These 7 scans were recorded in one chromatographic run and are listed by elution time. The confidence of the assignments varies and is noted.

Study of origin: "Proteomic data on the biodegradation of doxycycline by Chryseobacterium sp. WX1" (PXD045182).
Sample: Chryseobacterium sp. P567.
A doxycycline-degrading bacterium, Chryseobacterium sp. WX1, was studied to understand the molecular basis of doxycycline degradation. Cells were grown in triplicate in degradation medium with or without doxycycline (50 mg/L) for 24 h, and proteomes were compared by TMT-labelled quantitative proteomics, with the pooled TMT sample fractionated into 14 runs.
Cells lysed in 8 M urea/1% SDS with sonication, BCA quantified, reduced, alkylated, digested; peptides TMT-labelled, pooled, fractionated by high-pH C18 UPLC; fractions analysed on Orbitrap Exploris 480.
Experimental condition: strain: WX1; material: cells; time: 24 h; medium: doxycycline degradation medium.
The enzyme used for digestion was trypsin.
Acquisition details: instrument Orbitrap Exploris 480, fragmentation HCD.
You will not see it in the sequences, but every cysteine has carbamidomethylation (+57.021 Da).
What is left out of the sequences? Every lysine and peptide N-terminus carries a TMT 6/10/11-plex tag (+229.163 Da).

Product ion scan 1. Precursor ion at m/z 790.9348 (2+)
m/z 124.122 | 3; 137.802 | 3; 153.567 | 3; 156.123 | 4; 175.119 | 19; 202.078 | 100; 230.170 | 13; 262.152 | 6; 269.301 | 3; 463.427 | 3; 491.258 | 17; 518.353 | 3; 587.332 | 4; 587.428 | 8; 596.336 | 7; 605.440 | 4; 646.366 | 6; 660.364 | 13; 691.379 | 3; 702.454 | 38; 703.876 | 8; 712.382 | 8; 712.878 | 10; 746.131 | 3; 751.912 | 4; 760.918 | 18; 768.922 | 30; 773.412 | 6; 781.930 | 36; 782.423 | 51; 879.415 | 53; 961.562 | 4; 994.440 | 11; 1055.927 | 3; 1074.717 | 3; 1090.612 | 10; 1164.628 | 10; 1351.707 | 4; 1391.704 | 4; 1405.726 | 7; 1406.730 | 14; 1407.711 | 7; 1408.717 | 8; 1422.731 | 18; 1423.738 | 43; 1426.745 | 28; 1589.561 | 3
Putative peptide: KDGTTETQSR - probable
Monoisotopic mass: 1579.8571 Da
Precursor neutral mass: 1579.855 Da
Stretches of unproven order: G3-T5
Labelled peaks:
m/z 124.122 | 3 (?); 137.802 | 3 (?); 153.567 | 3 (?); 156.123 | 4 (?); 175.119 | 19 (y1+); 202.078 | 100 (?); 230.170 | 13 (whole tag); 262.152 | 6 (y2+); 269.301 | 3 (?); 463.427 | 3 (?); 491.258 | 17 (y4+); 518.353 | 3 (?); 587.332 | 4 (b7-H2O++); 587.428 | 8 (b1+); 596.336 | 7 (b7++); 605.440 | 4 (?); 646.366 | 6 (?); 660.364 | 13 (b8++); 691.379 | 3 (?); 702.454 | 38 (b2+); 703.876 | 8 (b9++); 712.382 | 8 (?); 712.878 | 10 (?); 746.131 | 3 (?); 751.912 | 4 (?); 760.918 | 18 (?); 768.922 | 30 (?); 773.412 | 6 (?); 781.930 | 36 (prec-H2O++); 782.423 | 51 (prec-NH3++); 879.415 | 53 (y8+); 961.562 | 4 (b5+); 994.440 | 11 (y9+); 1055.927 | 3 (?); 1074.717 | 3 (?); 1090.612 | 10 (b6+); 1164.628 | 10 (?); 1351.707 | 4 (?); 1391.704 | 4 (?); 1405.726 | 7 (?); 1406.730 | 14 (?); 1407.711 | 7 (?); 1408.717 | 8 (?); 1422.731 | 18 (?); 1423.738 | 43 (?); 1426.745 | 28 (?); 1589.561 | 3 (?)

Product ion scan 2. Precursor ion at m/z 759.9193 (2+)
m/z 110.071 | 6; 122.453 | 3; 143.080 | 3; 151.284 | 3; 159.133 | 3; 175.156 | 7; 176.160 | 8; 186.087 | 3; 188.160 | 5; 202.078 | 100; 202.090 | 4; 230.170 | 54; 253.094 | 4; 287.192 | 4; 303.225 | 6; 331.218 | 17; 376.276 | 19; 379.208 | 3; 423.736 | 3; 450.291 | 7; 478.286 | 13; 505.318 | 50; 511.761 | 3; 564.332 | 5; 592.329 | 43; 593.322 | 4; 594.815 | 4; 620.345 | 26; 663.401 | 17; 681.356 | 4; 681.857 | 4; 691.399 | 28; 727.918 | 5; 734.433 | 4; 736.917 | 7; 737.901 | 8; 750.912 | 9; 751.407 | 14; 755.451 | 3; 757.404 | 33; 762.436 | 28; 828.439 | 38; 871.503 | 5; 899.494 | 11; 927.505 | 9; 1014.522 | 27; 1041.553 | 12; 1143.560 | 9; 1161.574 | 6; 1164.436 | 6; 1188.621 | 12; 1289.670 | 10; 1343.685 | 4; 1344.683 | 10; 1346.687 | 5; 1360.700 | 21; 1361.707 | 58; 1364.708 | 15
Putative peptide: SFNLAHDEK - favoured
Precursor neutral mass: 1517.824 Da
Labelled peaks:
m/z 110.071 | 6 (H immonium); 122.453 | 3 (?); 143.080 | 3 (?); 151.284 | 3 (?); 159.133 | 3 (?); 175.156 | 7 (?); 176.160 | 8 (?); 186.087 | 3 (?); 188.160 | 5 (?); 202.078 | 100 (?); 202.090 | 4 (?); 230.170 | 54 (whole tag); 253.094 | 4 (?); 287.192 | 4 (?); 303.225 | 6 (?); 331.218 | 17 (?); 376.276 | 19 (y1+); 379.208 | 3 (y4++); 423.736 | 3 (?); 450.291 | 7 (?); 478.286 | 13 (?); 505.318 | 50 (y2+); 511.761 | 3 (?); 564.332 | 5 (?); 592.329 | 43 (?); 593.322 | 4 (?); 594.815 | 4 (?); 620.345 | 26 (y3+); 663.401 | 17 (a4+); 681.356 | 4 (?); 681.857 | 4 (?); 691.399 | 28 (b4+); 727.918 | 5 (?); 734.433 | 4 (?); 736.917 | 7 (?); 737.901 | 8 (?); 750.912 | 9 (prec-H2O++); 751.407 | 14 (prec-NH3++); 755.451 | 3 (?); 757.404 | 33 (y4+); 762.436 | 28 (b5+); 828.439 | 38 (y5+); 871.503 | 5 (a6+); 899.494 | 11 (b6+); 927.505 | 9 (?); 1014.522 | 27 (b7+); 1041.553 | 12 (?); 1143.560 | 9 (b8+); 1161.574 | 6 (?); 1164.436 | 6 (?); 1188.621 | 12 (?); 1289.670 | 10 (?); 1343.685 | 4 (?); 1344.683 | 10 (?); 1346.687 | 5 (?); 1360.700 | 21 (?); 1361.707 | 58 (?); 1364.708 | 15 (?)

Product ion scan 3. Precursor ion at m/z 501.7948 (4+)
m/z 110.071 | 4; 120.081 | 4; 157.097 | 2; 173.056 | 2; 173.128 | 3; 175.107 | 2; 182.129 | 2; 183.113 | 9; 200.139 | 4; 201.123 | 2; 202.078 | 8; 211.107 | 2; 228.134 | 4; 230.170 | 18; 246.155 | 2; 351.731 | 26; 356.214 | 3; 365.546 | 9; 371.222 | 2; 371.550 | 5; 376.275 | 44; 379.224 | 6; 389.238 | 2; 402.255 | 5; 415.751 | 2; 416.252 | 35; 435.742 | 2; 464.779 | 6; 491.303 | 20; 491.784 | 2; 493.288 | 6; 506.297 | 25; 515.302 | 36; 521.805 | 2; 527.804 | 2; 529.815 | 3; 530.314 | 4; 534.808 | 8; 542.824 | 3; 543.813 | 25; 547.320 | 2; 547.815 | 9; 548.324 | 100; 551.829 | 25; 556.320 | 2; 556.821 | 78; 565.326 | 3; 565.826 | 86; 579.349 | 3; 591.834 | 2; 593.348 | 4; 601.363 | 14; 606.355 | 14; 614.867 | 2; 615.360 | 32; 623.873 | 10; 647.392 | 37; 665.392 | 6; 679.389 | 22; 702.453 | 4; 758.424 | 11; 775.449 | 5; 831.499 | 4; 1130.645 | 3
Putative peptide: KDEPTTVQVGDK - secure
Monoisotopic mass: 2003.1508 Da
Precursor neutral mass: 2003.150 Da
Stretches of unproven order: K1-D2
Labelled peaks:
m/z 110.071 | 4 (?); 120.081 | 4 (?); 157.097 | 2 (VG internal); 173.056 | 2 (GD internal); 173.128 | 3 (TV-CO internal); 175.107 | 2 (?); 182.129 | 2 (?); 183.113 | 9 (TV-H2O internal); 200.139 | 4 (VQ-CO internal); 201.123 | 2 (TV internal); 202.078 | 8 (?); 211.107 | 2 (?); 228.134 | 4 (VQ internal); 230.170 | 18 (whole tag); 246.155 | 2 (y2++); 351.731 | 26 (b2++); 356.214 | 3 (?); 365.546 | 9 (?); 371.222 | 2 (?); 371.550 | 5 (?); 376.275 | 44 (y1+); 379.224 | 6 (y5-H2O++); 389.238 | 2 (?); 402.255 | 5 (?); 415.751 | 2 (?); 416.252 | 35 (b3++); 435.742 | 2 (?); 464.779 | 6 (b4++); 491.303 | 20 (y2+); 491.784 | 2 (?); 493.288 | 6 (?); 506.297 | 25 (b5-H2O++); 515.302 | 36 (b5++); 521.805 | 2 (?); 527.804 | 2 (?); 529.815 | 3 (?); 530.314 | 4 (y3-H2O+); 534.808 | 8 (?); 542.824 | 3 (?); 543.813 | 25 (?); 547.320 | 2 (?); 547.815 | 9 (?); 548.324 | 100 (y3+); 551.829 | 25 (?); 556.320 | 2 (?); 556.821 | 78 (b6-H2O++); 565.326 | 3 (?); 565.826 | 86 (b6++); 579.349 | 3 (?); 591.834 | 2 (?); 593.348 | 4 (?); 601.363 | 14 (?); 606.355 | 14 (b7-H2O++); 614.867 | 2 (?); 615.360 | 32 (b7++); 623.873 | 10 (?); 647.392 | 37 (y4+); 665.392 | 6 (?); 679.389 | 22 (b8++); 702.453 | 4 (b2+); 758.424 | 11 (y5-NH3+); 775.449 | 5 (y5+); 831.499 | 4 (b3+); 1130.645 | 3 (b6+)

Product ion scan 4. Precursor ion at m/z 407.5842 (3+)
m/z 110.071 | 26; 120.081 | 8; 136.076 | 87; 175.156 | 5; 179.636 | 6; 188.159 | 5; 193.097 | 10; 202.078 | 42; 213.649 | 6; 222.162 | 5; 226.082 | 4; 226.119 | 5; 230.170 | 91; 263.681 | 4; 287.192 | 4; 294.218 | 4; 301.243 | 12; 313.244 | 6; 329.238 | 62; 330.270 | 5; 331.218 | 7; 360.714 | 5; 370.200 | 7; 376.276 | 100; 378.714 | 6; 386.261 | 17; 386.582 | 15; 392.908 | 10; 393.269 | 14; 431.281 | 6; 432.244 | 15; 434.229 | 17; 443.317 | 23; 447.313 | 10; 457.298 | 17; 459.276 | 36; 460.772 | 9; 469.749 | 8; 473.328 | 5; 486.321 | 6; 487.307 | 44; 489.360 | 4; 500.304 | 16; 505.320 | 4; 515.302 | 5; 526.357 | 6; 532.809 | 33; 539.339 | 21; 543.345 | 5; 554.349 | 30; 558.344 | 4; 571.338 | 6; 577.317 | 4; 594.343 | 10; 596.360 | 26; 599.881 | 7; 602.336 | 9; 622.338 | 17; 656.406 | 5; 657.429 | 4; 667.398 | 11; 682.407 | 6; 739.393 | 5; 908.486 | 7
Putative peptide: VPQAGYK - favoured
Precursor neutral mass: 1219.731 Da
Labelled peaks:
m/z 110.071 | 26 (?); 120.081 | 8 (?); 136.076 | 87 (Y immonium); 175.156 | 5 (?); 179.636 | 6 (?); 188.159 | 5 (?); 193.097 | 10 (?); 202.078 | 42 (?); 213.649 | 6 (?); 222.162 | 5 (?); 226.082 | 4 (?); 226.119 | 5 (?); 230.170 | 91 (whole tag); 263.681 | 4 (?); 287.192 | 4 (?); 294.218 | 4 (?); 301.243 | 12 (a1+); 313.244 | 6 (?); 329.238 | 62 (b1+); 330.270 | 5 (?); 331.218 | 7 (?); 360.714 | 5 (?); 370.200 | 7 (?); 376.276 | 100 (y1+); 378.714 | 6 (?); 386.261 | 17 (?); 386.582 | 15 (?); 392.908 | 10 (?); 393.269 | 14 (?); 431.281 | 6 (?); 432.244 | 15 (?); 434.229 | 17 (?); 443.317 | 23 (?); 447.313 | 10 (?); 457.298 | 17 (?); 459.276 | 36 (?); 460.772 | 9 (?); 469.749 | 8 (?); 473.328 | 5 (?); 486.321 | 6 (?); 487.307 | 44 (?); 489.360 | 4 (?); 500.304 | 16 (?); 505.320 | 4 (?); 515.302 | 5 (?); 526.357 | 6 (a3+); 532.809 | 33 (?); 539.339 | 21 (y2+); 543.345 | 5 (?); 554.349 | 30 (b3+); 558.344 | 4 (?); 571.338 | 6 (?); 577.317 | 4 (?); 594.343 | 10 (?); 596.360 | 26 (y3+); 599.881 | 7 (?); 602.336 | 9 (?); 622.338 | 17 (?); 656.406 | 5 (?); 657.429 | 4 (?); 667.398 | 11 (y4+); 682.407 | 6 (b5+); 739.393 | 5 (?); 908.486 | 7 (?)

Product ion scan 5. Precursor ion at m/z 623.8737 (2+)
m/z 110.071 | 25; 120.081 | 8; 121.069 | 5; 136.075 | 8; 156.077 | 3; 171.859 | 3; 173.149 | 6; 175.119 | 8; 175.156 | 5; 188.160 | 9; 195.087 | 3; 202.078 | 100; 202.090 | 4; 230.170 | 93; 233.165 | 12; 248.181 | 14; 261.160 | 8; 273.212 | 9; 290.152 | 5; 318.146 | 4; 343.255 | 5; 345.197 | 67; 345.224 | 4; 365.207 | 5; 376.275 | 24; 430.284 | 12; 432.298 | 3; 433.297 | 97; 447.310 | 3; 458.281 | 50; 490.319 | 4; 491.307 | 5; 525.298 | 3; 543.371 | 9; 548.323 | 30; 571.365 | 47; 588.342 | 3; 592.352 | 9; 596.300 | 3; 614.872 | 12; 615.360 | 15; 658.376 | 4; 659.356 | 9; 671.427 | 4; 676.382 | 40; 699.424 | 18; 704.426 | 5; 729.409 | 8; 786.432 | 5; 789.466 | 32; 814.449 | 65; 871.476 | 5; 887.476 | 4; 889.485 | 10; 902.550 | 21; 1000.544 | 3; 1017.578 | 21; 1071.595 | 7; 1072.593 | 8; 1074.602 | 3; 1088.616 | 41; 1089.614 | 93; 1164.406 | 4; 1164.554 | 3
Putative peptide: DLLQDGK - probable
Monoisotopic mass: 1245.7334 Da
Precursor neutral mass: 1245.733 Da
Stretches of unproven order: none
Labelled peaks:
m/z 110.071 | 25 (?); 120.081 | 8 (?); 121.069 | 5 (?); 136.075 | 8 (?); 156.077 | 3 (?); 171.859 | 3 (?); 173.149 | 6 (?); 175.119 | 8 (?); 175.156 | 5 (?); 188.160 | 9 (?); 195.087 | 3 (?); 202.078 | 100 (?); 202.090 | 4 (?); 230.170 | 93 (whole tag); 233.165 | 12 (?); 248.181 | 14 (?); 261.160 | 8 (?); 273.212 | 9 (?); 290.152 | 5 (?); 318.146 | 4 (?); 343.255 | 5 (?); 345.197 | 67 (b1+); 345.224 | 4 (?); 365.207 | 5 (?); 376.275 | 24 (y1+); 430.284 | 12 (a2+); 432.298 | 3 (?); 433.297 | 97 (y2+); 447.310 | 3 (?); 458.281 | 50 (b2+); 490.319 | 4 (?); 491.307 | 5 (?); 525.298 | 3 (?); 543.371 | 9 (a3+); 548.323 | 30 (y3+); 571.365 | 47 (b3+); 588.342 | 3 (?); 592.352 | 9 (?); 596.300 | 3 (?); 614.872 | 12 (prec-H2O++); 615.360 | 15 (prec-NH3++); 658.376 | 4 (y4-H2O+); 659.356 | 9 (y4-NH3+); 671.427 | 4 (a4+); 676.382 | 40 (y4+); 699.424 | 18 (b4+); 704.426 | 5 (?); 729.409 | 8 (?); 786.432 | 5 (?); 789.466 | 32 (y5+); 814.449 | 65 (b5+); 871.476 | 5 (b6+); 887.476 | 4 (?); 889.485 | 10 (?); 902.550 | 21 (y6+); 1000.544 | 3 (?); 1017.578 | 21 (?); 1071.595 | 7 (?); 1072.593 | 8 (?); 1074.602 | 3 (?); 1088.616 | 41 (?); 1089.614 | 93 (?); 1164.406 | 4 (?); 1164.554 | 3 (?)

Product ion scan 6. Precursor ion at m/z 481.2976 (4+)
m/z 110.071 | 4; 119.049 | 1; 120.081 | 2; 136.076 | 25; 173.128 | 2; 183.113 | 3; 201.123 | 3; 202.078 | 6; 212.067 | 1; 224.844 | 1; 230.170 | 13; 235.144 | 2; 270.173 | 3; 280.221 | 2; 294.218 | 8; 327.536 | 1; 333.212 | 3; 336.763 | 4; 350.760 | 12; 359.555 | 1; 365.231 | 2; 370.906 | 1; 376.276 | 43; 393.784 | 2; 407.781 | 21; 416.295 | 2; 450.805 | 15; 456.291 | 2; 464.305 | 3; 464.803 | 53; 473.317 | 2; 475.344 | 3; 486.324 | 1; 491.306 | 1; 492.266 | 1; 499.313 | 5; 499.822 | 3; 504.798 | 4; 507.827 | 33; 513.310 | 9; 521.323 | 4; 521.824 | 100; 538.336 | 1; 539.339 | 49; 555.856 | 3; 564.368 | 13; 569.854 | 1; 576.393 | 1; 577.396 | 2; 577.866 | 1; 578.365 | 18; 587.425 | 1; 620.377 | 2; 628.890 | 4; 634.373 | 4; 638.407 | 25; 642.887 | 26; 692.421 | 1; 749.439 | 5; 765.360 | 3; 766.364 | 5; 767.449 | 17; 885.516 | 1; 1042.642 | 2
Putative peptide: KINNNIEVYK - secure
Monoisotopic mass: 1921.1605 Da
Precursor neutral mass: 1921.161 Da
Stretches of unproven order: none
Labelled peaks:
m/z 110.071 | 4 (?); 119.049 | 1 (?); 120.081 | 2 (?); 136.076 | 25 (Y immonium); 173.128 | 2 (?); 183.113 | 3 (?); 201.123 | 3 (?); 202.078 | 6 (?); 212.067 | 1 (?); 224.844 | 1 (?); 230.170 | 13 (whole tag); 235.144 | 2 (?); 270.173 | 3 (y2++); 280.221 | 2 (?); 294.218 | 8 (b1++); 327.536 | 1 (?); 333.212 | 3 (?); 336.763 | 4 (?); 350.760 | 12 (b2++); 359.555 | 1 (?); 365.231 | 2 (?); 370.906 | 1 (?); 376.276 | 43 (y1+); 393.784 | 2 (?); 407.781 | 21 (b3++); 416.295 | 2 (?); 450.805 | 15 (?); 456.291 | 2 (b4-NH3++); 464.305 | 3 (?); 464.803 | 53 (b4++); 473.317 | 2 (?); 475.344 | 3 (?); 486.324 | 1 (?); 491.306 | 1 (?); 492.266 | 1 (?); 499.313 | 5 (?); 499.822 | 3 (?); 504.798 | 4 (?); 507.827 | 33 (?); 513.310 | 9 (b5-NH3++); 521.323 | 4 (?); 521.824 | 100 (b5++); 538.336 | 1 (?); 539.339 | 49 (y2+); 555.856 | 3 (?); 564.368 | 13 (?); 569.854 | 1 (b6-NH3++); 576.393 | 1 (?); 577.396 | 2 (?); 577.866 | 1 (?); 578.365 | 18 (b6++); 587.425 | 1 (b1+); 620.377 | 2 (?); 628.890 | 4 (?); 634.373 | 4 (b7-NH3++); 638.407 | 25 (y3+); 642.887 | 26 (b7++); 692.421 | 1 (b8++); 749.439 | 5 (y4-H2O+); 765.360 | 3 (?); 766.364 | 5 (?); 767.449 | 17 (y4+); 885.516 | 1 (?); 1042.642 | 2 (b5+)

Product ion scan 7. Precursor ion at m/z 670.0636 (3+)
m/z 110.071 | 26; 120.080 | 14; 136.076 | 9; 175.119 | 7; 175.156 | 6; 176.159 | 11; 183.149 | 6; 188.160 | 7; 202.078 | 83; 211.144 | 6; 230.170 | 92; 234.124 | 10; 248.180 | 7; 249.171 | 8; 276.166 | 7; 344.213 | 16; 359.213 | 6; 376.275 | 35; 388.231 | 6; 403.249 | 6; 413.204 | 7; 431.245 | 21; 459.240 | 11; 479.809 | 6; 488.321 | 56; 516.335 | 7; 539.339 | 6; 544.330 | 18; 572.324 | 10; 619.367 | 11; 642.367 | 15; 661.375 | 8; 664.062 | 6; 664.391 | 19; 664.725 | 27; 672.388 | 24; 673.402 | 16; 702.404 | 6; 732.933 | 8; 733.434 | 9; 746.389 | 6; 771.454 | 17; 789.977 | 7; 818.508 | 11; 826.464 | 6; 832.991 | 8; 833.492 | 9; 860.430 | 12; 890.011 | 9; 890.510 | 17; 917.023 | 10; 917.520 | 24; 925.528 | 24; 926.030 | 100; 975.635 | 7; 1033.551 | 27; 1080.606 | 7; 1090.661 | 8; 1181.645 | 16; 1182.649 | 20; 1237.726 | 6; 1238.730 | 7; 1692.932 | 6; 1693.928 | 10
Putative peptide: NSIQVFDQNKK - secure
Monoisotopic mass: 2007.1722 Da
Precursor neutral mass: 2007.169 Da
Stretches of unproven order: Q8-K10
Labelled peaks:
m/z 110.071 | 26 (?); 120.080 | 14 (F immonium); 136.076 | 9 (?); 175.119 | 7 (?); 175.156 | 6 (?); 176.159 | 11 (?); 183.149 | 6 (?); 188.160 | 7 (?); 202.078 | 83 (?); 211.144 | 6 (?); 230.170 | 92 (whole tag); 234.124 | 10 (?); 248.180 | 7 (?); 249.171 | 8 (?); 276.166 | 7 (?); 344.213 | 16 (b1+); 359.213 | 6 (?); 376.275 | 35 (y1+); 388.231 | 6 (?); 403.249 | 6 (a2+); 413.204 | 7 (?); 431.245 | 21 (b2+); 459.240 | 11 (?); 479.809 | 6 (y4-NH3++); 488.321 | 56 (y4++); 516.335 | 7 (a3+); 539.339 | 6 (?); 544.330 | 18 (b3+); 572.324 | 10 (?); 619.367 | 11 (y6++); 642.367 | 15 (?); 661.375 | 8 (?); 664.062 | 6 (prec-H2O+++); 664.391 | 19 (prec-NH3+++); 664.725 | 27 (prec-NH3+++ isotope); 672.388 | 24 (b4+); 673.402 | 16 (?); 702.404 | 6 (?); 732.933 | 8 (y8++); 733.434 | 9 (y8++ isotope); 746.389 | 6 (?); 771.454 | 17 (b5+); 789.977 | 7 (?); 818.508 | 11 (?); 826.464 | 6 (?); 832.991 | 8 (y10++); 833.492 | 9 (y10++ isotope); 860.430 | 12 (?); 890.011 | 9 (?); 890.510 | 17 (?); 917.023 | 10 (?); 917.520 | 24 (?); 925.528 | 24 (?); 926.030 | 100 (?); 975.635 | 7 (y4+); 1033.551 | 27 (b7+); 1080.606 | 7 (?); 1090.661 | 8 (y5+); 1181.645 | 16 (?); 1182.649 | 20 (?); 1237.726 | 6 (y6+); 1238.730 | 7 (y6+ isotope); 1692.932 | 6 (?); 1693.928 | 10 (?)